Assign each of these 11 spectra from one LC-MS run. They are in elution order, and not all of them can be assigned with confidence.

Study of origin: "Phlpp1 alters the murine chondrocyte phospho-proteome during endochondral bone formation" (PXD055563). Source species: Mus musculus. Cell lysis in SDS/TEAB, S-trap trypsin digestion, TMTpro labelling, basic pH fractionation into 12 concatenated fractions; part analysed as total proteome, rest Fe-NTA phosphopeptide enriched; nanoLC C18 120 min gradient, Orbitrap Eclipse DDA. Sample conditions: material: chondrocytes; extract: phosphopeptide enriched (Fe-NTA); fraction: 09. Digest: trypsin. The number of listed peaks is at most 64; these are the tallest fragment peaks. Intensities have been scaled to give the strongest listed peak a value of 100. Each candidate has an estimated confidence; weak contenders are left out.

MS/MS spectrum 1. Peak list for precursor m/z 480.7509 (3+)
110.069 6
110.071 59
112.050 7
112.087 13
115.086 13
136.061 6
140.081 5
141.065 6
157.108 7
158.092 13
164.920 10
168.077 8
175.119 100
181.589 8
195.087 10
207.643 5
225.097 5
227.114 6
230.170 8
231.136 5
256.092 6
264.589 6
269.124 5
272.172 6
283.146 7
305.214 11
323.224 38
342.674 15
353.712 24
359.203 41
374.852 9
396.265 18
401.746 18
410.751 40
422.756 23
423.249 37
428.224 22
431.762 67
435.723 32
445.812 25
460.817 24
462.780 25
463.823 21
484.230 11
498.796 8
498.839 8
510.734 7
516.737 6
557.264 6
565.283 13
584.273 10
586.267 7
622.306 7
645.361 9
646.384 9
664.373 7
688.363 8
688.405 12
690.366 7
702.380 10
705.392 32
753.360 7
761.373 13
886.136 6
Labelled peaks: no assignments
Top hit: no confident match
Neutral mass: 1439.231 Da

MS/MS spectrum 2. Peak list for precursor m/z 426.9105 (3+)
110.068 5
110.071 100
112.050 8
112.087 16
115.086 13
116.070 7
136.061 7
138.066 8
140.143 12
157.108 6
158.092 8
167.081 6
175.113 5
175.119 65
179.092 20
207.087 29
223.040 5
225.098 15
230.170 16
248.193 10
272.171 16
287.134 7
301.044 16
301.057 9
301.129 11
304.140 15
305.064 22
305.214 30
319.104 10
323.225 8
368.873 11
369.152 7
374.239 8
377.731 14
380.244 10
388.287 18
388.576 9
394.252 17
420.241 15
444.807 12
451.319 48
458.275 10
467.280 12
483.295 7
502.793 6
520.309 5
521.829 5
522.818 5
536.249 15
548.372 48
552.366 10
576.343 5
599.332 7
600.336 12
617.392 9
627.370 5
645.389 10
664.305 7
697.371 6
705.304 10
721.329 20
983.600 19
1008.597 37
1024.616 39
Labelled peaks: no assignments
Top hit: unknown
Neutral mass: 1277.710 Da

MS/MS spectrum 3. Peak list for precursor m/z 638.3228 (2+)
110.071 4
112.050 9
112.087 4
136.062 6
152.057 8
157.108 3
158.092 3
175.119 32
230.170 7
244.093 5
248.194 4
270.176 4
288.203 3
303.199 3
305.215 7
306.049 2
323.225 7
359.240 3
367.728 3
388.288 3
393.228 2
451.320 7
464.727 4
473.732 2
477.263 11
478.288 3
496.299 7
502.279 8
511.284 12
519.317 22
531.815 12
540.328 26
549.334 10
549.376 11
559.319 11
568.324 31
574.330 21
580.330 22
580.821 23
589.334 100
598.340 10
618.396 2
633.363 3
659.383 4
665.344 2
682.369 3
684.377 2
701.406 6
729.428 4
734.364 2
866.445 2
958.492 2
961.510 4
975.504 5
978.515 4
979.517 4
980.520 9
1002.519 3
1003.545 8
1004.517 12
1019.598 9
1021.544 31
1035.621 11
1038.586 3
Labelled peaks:
175.119	y_1
477.263	b_2
665.344	b_4
157.108	y_1-18
158.092	y_1-17
701.406	y_6-98
734.364	b_5-98
1003.545	b_7-98
502.279	b_7-98^2
589.334	p-98^2
112.087	Imm-R-17
305.215	intact tag
Top hit: [+304.2071]-GDTSS[+79.9663]LRR (confidence 75%); else none of these (confidence 25%)
Neutral mass: 1274.631 Da

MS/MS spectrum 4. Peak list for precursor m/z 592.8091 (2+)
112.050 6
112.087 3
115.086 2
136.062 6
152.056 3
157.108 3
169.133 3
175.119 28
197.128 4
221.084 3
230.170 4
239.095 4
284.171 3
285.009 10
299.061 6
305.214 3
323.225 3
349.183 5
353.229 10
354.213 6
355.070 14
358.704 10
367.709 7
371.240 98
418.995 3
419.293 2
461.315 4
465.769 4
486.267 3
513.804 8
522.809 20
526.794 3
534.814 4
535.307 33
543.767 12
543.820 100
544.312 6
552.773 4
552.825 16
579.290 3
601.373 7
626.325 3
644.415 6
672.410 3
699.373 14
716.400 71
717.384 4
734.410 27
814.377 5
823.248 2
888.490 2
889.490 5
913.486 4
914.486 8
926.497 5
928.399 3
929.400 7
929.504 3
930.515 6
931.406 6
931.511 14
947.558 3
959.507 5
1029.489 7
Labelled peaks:
175.119	y_1
371.240	y_3
486.267	y_4
461.315	b_1
814.377	b_4
157.108	y_1-18
353.229	y_3-18
354.213	y_3-17
626.325	y_6-98
601.373	b_3-98
716.400	b_4-98
358.704	b_4-98^2
543.820	p-98^2
169.133	internal PV-28
197.128	internal PV
112.087	Imm-R-17
305.214	intact tag
Top hit: [+304.2071]-RAS[+79.9663]DPVR (confidence 55%); else none of these (confidence 45%)
Neutral mass: 1183.604 Da

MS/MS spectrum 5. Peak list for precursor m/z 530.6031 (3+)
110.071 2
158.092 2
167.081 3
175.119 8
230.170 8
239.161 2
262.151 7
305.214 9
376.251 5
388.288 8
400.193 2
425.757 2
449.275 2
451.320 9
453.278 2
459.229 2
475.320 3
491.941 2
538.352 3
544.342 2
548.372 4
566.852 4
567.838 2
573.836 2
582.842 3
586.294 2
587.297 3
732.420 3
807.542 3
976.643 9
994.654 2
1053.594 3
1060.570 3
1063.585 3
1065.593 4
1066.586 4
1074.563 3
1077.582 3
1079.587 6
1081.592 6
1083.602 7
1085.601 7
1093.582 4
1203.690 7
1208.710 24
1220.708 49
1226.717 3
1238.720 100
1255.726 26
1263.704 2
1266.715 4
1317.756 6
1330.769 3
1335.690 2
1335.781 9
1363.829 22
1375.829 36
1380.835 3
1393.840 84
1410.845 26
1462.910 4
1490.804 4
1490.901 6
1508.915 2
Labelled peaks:
175.119	y_1
262.151	y_2
376.251	b_1
475.320	b_2
158.092	y_1-17
425.757	y_5-98^2
544.342	b_3-98
976.643	b_4-98
305.214	intact tag
Top hit: [+304.2071]-AVS[+79.9663]K[+304.2071]SS[+79.9663]SR (confidence 35%); else [+304.2071]-AVS[+79.9663]K[+304.2071]S[+79.9663]SSR (confidence 20%); else none of these (confidence 45%)
Neutral mass: 1588.787 Da

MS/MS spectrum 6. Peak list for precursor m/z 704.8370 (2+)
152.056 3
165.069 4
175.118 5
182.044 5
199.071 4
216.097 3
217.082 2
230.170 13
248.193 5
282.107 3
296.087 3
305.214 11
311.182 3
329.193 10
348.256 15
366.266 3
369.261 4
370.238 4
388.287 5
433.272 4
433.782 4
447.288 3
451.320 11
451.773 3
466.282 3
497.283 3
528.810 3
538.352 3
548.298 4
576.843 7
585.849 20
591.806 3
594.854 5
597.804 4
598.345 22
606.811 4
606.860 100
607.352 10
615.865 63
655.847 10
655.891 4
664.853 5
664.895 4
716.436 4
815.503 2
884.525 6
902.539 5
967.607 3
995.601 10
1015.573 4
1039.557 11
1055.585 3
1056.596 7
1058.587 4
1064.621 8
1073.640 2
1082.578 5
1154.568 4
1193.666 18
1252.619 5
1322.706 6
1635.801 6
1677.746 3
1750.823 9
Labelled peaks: no assignments
Top hit: no reliable match
Neutral mass: 1407.659 Da

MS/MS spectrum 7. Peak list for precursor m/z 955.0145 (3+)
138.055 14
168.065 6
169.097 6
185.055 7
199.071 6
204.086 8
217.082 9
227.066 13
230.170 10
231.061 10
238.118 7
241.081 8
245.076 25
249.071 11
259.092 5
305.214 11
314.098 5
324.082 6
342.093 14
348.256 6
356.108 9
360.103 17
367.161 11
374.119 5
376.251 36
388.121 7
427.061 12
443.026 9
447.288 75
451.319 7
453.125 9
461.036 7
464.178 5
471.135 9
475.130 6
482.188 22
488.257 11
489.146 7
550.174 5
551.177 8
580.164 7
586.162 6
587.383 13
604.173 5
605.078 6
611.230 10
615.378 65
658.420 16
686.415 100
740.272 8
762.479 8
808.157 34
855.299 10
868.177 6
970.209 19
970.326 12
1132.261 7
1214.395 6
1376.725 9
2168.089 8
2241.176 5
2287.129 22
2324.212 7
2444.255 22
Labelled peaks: no assignments
Top hit: no confident match
Neutral mass: 2862.022 Da

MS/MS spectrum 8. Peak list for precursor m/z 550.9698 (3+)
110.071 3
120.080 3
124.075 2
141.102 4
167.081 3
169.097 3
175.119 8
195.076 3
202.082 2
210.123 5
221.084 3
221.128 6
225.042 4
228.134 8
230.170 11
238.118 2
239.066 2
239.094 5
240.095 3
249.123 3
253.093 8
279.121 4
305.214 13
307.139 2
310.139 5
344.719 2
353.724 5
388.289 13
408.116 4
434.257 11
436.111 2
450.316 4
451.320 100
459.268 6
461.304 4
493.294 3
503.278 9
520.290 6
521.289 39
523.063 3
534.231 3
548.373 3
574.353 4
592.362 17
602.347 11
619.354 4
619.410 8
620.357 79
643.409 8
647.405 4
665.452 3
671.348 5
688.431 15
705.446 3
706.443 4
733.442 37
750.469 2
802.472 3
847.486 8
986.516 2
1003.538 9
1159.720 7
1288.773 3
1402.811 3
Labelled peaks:
451.320	y_1
434.257	b_1
521.289	b_2
620.357	b_3
733.442	b_4
847.486	b_5
619.410	y_3-98
706.443	y_4-98
353.724	y_4-98^2
503.278	b_2-18
602.347	b_3-18
1003.538	b_7-98
493.294	a_2
592.362	a_3
705.446	a_4
202.082	internal NS
228.134	internal LN
305.214	intact tag
Top hit: [+304.2071]-ESVLNSS[+79.9663]VK[+304.2071] (confidence 85%); else [+304.2071]-ESVLNS[+79.9663]SVK[+304.2071] (confidence 15%)
Molecular formula: C56[13C]14H122N13[15N]4O25P; Calculated mass: 1649.8886 Da; Precursor mass error: -0.7 ppm; Cleavages seen: 6 of 8; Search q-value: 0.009; Neutral mass: 1649.888 Da; Order not shown by the fragments: S6-V8

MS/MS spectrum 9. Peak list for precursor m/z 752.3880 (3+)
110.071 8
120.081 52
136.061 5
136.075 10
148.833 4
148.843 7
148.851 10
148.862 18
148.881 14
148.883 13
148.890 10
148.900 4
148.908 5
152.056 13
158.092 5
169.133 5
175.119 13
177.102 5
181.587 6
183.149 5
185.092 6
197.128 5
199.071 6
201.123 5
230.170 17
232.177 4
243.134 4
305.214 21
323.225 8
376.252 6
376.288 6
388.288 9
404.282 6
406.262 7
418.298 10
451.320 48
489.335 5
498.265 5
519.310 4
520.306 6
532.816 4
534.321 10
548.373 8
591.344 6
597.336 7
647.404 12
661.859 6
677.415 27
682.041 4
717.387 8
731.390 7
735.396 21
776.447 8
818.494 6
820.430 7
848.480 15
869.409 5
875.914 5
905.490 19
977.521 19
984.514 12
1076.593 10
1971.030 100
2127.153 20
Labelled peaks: no assignments
Top hit: none found
Neutral mass: 2254.142 Da
A peptide near this m/z would explain some peaks: [+304.2071]-SQASGIEVIQLFPEK[+304.2071]/3 at m/z 752.10, with y_1 451.320, b_2 520.306, b_3 591.344, y_3 677.415, b_5 735.396, b_6 848.480, b_7 977.521, b_8 1076.593

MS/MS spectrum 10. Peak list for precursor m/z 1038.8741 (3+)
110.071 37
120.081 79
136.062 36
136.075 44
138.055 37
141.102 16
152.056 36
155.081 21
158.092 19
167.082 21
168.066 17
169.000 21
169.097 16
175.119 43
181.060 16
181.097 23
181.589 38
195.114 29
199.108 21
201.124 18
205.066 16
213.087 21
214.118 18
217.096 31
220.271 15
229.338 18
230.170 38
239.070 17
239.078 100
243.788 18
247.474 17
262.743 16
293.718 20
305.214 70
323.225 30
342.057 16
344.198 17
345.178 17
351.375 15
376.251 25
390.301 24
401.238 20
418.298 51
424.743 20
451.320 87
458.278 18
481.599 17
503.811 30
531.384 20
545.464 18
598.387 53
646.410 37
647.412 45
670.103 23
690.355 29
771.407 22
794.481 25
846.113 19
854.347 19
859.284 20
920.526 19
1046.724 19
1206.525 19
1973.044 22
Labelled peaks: no assignments
Top hit: unknown
Neutral mass: 3113.600 Da

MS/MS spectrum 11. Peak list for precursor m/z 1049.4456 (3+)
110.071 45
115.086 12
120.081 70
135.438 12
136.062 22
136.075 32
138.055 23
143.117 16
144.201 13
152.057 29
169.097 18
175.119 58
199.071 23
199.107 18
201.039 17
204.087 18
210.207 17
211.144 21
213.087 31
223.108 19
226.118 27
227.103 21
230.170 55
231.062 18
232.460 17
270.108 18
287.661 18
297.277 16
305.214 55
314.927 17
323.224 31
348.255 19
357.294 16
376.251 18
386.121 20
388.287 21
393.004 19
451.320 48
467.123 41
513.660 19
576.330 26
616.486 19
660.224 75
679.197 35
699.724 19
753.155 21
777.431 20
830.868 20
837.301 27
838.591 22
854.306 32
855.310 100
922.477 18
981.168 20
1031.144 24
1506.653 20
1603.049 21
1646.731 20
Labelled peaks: no assignments
Top hit: no peptide assigned
Neutral mass: 3145.315 Da